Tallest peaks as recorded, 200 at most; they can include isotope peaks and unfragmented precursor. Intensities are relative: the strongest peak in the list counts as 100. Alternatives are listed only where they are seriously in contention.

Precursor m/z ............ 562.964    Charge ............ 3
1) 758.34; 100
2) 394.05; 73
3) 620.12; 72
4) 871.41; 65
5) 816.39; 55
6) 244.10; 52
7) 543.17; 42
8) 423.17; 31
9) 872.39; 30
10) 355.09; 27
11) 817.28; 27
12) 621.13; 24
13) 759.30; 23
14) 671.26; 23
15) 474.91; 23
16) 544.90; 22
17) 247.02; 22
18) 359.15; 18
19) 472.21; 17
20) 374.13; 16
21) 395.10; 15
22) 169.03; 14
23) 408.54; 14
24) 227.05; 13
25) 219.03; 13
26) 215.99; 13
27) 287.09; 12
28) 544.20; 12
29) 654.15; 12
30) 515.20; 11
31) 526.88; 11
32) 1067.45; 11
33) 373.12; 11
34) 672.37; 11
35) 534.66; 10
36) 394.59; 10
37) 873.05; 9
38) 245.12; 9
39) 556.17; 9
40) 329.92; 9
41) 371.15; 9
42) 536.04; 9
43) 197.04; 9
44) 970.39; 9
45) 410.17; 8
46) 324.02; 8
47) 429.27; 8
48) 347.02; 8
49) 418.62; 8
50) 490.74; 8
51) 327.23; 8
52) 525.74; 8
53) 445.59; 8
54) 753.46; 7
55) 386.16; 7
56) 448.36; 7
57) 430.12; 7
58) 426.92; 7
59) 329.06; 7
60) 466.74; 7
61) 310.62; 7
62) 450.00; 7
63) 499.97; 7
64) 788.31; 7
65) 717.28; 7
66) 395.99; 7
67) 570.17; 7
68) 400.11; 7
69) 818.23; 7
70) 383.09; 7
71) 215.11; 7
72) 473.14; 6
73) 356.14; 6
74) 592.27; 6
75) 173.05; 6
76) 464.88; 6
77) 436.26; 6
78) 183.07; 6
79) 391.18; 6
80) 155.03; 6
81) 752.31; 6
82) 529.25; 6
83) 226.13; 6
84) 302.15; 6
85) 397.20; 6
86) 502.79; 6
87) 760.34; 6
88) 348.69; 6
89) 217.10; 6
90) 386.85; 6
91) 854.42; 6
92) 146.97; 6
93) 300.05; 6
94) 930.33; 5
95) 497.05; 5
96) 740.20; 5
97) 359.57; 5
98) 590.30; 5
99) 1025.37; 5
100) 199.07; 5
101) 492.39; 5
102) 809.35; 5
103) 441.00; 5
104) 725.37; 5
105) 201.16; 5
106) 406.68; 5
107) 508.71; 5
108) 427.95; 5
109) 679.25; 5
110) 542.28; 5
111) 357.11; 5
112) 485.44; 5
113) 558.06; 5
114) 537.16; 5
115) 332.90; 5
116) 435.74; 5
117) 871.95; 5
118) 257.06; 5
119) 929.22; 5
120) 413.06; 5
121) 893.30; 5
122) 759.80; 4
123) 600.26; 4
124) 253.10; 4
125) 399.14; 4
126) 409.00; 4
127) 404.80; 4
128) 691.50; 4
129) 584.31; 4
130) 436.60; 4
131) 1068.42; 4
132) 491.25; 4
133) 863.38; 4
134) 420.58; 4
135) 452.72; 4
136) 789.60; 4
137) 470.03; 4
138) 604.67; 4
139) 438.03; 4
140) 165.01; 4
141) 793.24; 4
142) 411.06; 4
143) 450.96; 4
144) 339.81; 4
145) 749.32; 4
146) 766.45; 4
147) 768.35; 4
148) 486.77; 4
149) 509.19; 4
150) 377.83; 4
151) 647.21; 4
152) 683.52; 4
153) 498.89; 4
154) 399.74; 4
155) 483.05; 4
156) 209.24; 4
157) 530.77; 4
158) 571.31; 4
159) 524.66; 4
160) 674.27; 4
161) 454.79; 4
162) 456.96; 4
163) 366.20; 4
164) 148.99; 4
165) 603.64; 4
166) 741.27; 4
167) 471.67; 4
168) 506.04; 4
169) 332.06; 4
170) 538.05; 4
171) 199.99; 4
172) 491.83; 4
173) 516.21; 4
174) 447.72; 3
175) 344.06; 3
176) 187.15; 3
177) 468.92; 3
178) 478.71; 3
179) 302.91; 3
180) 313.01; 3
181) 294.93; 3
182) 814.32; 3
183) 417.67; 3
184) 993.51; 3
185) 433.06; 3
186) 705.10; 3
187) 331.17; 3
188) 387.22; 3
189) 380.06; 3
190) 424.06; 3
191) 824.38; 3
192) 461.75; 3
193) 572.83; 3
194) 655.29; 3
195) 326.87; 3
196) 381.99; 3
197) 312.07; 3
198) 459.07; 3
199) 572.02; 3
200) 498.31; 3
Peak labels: 219.03 is a2 | 227.05 is y2-NH3 | 244.10 is y2 | 247.02 is b2 | 355.09 is y3-H2O | 373.12 is y3 | 394.05 is b3 | 408.54 is b7 2+ | 472.21 is y4 | 491.25 is b4 | 543.17 is y5 | 544.20 is y5 M+1 | 620.12 is b5 | 621.13 is b5 M+1 | 671.26 is y6 | 672.37 is y6 M+1 | 717.28 is b6 | 758.34 is y7 | 759.30 is y7 M+1 | 816.39 is b7 | 817.28 is b7 M+1 | 871.41 is y8 | 970.39 is y9 | 1067.45 is y10 | 1068.42 is y10 M+1
Rank 1: M[Oxidation]VFPEPVISQAVEPK
Confidence: very strong, 99%
PTMs: oxidation on M1; Matched intensity: 41%; Cleavages seen: 12 of 14; Protein's organism: Cupriavidus necator

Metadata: Organism of origin: Cupriavidus necator H16. Cupriavidus necator was grown in bioreactors on different H2:CO2 gas ratios (1:1, 3:1, 8:1) to study single cell protein and PHB production. Cell pellets were sampled on days 0, 1 and 7 for label-free proteomics to compare protein expression across gas ratios and time. Sample conditions: strain: H16 (ATCC 17699); material: cell pellet; medium: defined minimal medium DSM 55 modified. Protease: trypsin. The measurements were made on Orbitrap Fusion Lumos. Fragment tolerance: 0.5 m/z.